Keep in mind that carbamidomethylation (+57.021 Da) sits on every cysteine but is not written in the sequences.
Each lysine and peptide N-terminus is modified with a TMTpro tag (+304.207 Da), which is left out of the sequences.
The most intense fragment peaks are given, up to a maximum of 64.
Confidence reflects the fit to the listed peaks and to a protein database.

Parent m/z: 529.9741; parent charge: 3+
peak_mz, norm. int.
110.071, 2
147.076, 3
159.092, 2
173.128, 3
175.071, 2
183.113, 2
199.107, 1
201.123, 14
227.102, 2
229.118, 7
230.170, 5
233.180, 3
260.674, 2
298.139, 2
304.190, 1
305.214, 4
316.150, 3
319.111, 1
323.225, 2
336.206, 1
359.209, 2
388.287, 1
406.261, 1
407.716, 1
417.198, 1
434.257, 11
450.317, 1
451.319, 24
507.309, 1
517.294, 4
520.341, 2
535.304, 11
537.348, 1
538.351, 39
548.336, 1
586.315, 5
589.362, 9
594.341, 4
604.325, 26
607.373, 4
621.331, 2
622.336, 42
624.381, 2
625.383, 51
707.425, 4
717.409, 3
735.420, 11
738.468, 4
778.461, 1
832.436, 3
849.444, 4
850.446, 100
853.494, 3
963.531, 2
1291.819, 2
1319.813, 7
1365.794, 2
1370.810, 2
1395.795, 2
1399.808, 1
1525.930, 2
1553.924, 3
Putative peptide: ETSLDISSK (99%)
Theoretical neutral mass: 1586.9012 Da
Mass error: -0.5 ppm
Bond coverage: 8 of 8
Observed mass: 1586.900 Da
What each peak is:
147.076 → int(SS-CO)
173.128 → int(SL-CO)
175.071 → int(SS)
183.113 → int(SL-H2O)
201.123 → int(SL)
229.118 → int(LD)
260.674 → y2-H2O 2+
298.139 → int(SLD-H2O)
304.190 → y3-H2O 2+
305.214 → intact tag
316.150 → int(SLD)
406.261 → a1
417.198 → int(TSLD)
434.257 → b1
451.319 → y1
507.309 → a2
517.294 → b2-H2O
520.341 → y2-H2O
535.304 → b2
538.351 → y2
594.341 → a3
604.325 → b3-H2O
607.373 → y3-H2O
622.336 → b3
625.383 → y3
707.425 → a4
717.409 → b4-H2O
735.420 → b4
738.468 → y4
832.436 → b5-H2O
850.446 → b5
853.494 → y5
963.531 → b6

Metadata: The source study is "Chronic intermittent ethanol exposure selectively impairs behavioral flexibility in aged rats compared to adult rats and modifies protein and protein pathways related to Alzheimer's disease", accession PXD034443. Taxonomy: Rattus norvegicus. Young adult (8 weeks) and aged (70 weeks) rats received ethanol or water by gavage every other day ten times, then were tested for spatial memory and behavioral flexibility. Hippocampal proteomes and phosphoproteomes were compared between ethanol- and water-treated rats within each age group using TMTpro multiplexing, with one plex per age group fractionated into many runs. Recorded for this sample: material: hippocampus; time: young adult (8 weeks old at start); tmt mix: ethanol gavage and water gavage rats; fraction: 22. Proteins were proteolysed with trypsin. MS used: Q Exactive HF.